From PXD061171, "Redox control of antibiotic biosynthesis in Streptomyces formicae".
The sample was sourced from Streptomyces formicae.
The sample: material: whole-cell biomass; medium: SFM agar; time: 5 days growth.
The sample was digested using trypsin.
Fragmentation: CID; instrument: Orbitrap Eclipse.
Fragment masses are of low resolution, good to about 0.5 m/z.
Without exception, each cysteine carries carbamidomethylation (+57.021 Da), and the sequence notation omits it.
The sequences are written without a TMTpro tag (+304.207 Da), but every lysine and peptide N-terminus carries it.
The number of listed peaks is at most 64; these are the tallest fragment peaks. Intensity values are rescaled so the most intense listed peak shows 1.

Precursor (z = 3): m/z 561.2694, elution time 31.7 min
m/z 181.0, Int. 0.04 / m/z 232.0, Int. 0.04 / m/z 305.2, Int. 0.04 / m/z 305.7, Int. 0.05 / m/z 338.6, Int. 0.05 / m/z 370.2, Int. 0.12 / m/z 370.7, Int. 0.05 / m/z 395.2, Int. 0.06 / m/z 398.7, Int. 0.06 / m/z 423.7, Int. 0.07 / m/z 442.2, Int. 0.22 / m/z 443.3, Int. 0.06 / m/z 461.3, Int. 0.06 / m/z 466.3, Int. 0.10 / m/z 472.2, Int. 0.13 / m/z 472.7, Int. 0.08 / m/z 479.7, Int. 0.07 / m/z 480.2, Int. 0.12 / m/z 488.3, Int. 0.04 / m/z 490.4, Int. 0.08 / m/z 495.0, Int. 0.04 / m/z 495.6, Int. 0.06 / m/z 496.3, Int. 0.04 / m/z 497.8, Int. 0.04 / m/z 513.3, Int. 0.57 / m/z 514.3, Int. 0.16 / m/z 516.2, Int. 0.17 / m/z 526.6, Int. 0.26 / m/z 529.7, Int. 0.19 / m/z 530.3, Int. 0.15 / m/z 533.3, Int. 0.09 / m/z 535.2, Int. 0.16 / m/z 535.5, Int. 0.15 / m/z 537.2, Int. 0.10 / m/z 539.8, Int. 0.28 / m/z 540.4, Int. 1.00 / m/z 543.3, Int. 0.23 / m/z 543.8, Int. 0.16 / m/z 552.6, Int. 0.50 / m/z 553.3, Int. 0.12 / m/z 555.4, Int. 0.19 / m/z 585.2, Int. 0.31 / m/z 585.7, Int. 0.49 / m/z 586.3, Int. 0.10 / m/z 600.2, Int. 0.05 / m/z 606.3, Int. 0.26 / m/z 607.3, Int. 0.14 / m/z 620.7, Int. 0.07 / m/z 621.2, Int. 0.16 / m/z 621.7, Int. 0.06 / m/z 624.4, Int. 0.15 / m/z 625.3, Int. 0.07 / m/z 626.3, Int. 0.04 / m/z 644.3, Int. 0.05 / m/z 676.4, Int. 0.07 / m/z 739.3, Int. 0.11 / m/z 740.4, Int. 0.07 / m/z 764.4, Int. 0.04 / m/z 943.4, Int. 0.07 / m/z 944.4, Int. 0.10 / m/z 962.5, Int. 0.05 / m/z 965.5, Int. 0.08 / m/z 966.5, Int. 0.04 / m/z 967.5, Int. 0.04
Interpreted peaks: 232.0: y2, 395.2: y3, 466.3: y4, 624.4: y6, 585.7: y11 2+, 621.2: y12 2+, 442.2: b1, 513.3: b2, 305.7: b3 2+, 529.7: b7 2+, 644.3: b10 2+, 370.2: y7 2+ or b4 2+, 472.2: y9 2+ or b6 2+, 537.2: y5 or y10 2+, 739.3: y7 or b4, 555.4: p-H2O 3+, 443.3: b1 isotope, 514.3: b2 isotope, 625.3: y6 isotope
Leading candidate: HAPEGM[+15.9949]DSAAYGR
Probability correct: 99%
PTMs: oxidation on M6
Molecular formula: C64[13C]7H109N19[15N]2O24S
Calculated mass: 1680.7851 Da
Precursor mass error: +0.8 ppm
Explained intensity: 34%
Bonds covered: 7 of 12
Order not shown by the fragments: E4-D7, S8-A9, G12-R13